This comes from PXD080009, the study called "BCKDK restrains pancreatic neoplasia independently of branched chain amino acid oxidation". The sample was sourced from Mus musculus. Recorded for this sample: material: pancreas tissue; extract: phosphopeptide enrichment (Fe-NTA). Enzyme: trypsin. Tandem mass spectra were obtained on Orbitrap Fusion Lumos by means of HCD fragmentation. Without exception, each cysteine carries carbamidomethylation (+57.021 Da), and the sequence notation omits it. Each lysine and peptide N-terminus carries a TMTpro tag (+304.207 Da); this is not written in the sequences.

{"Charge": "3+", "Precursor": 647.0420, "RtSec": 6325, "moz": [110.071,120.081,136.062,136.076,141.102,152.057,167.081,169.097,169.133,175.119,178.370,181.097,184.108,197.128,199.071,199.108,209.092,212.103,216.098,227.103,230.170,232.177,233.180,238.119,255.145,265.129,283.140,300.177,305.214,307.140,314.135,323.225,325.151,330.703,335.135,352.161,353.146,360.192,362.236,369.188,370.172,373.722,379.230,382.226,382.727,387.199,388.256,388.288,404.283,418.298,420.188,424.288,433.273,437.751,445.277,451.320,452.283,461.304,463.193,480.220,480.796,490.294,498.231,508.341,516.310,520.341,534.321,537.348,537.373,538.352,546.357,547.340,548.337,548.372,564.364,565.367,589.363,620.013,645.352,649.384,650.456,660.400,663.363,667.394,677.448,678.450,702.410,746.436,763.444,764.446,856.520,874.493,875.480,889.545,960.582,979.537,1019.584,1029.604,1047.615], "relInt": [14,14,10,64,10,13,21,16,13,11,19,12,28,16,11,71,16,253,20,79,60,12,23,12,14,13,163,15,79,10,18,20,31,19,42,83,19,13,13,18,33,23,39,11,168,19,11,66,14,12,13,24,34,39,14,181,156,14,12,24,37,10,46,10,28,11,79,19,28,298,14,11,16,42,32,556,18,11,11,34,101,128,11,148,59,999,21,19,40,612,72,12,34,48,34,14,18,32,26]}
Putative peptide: FLIPNASQPESK
Confidence in the match: 99%
PTMs: only the fixed ones | Elemental formula: C76[13C]14H145N17[15N]4O25 | Calculated monoisotopic mass: 1938.1072 Da | Explained intensity: 73% | Bonds covered: 10 of 11 | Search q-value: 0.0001 | From protein: 14-3-3 protein zeta/delta (Ywhaz, P63101) | Residues: 104-115 | Observed mass: 1938.104 Da | Order not fixed by the main ion series: P4-N5
Peak assignments:
120.081 → imm. F
184.108 → internal PN-CO
199.108 → internal PE-CO
209.092 → internal PE-H2O
212.103 → internal PN
216.098 → internal SQ
227.103 → internal PE
283.140 → internal PNA
305.214 → whole tag
314.135 → internal PES
370.172 → internal PNAS
373.722 → y4-H2O++
382.727 → y4++
424.288 → a1
437.751 → y5-H2O++
451.320 → y1
452.283 → b1
498.231 → internal PNASQ
520.341 → y2-H2O
537.373 → a2
538.352 → y2
565.367 → b2
649.384 → y3-H2O
650.456 → a3
667.394 → y3
678.450 → b3
746.436 → y4-H2O
764.446 → y4
874.493 → y5-H2O
875.480 → y5-NH3
889.545 → b5
960.582 → b6
979.537 → y6
1029.604 → b7-H2O
1047.615 → b7